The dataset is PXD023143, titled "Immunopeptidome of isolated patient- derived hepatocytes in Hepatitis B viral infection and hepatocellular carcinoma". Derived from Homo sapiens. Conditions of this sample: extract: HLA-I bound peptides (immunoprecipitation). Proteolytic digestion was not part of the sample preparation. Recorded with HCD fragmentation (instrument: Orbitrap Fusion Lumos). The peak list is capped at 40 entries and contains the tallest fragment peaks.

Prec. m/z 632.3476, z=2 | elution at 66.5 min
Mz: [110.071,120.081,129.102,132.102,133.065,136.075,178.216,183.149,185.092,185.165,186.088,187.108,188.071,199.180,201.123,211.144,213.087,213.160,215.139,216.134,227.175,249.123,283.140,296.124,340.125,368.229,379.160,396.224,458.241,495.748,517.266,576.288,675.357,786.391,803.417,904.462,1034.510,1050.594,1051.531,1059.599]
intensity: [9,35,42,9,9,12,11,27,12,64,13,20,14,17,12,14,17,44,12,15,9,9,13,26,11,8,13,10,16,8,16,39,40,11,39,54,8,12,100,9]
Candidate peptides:
- VIFTQVSRQW (confidence 0.99)
Molecular formula: C59H90N16O15
Theoretical neutral mass: 1262.6772 Da
Mass error: +2.8 ppm
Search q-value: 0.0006
Precursor neutral mass: 1262.681 Da
Assignments: y4 576.288, y5 675.357, y6 803.417, y7 904.462, y8 1051.531, b2 213.160, b9 1059.599, y6-NH3 786.391, y8-NH3 1034.510, y8-H2O++ 517.266, a2 185.165, int(VS) 187.108, int(FT) 249.123, imm F 120.081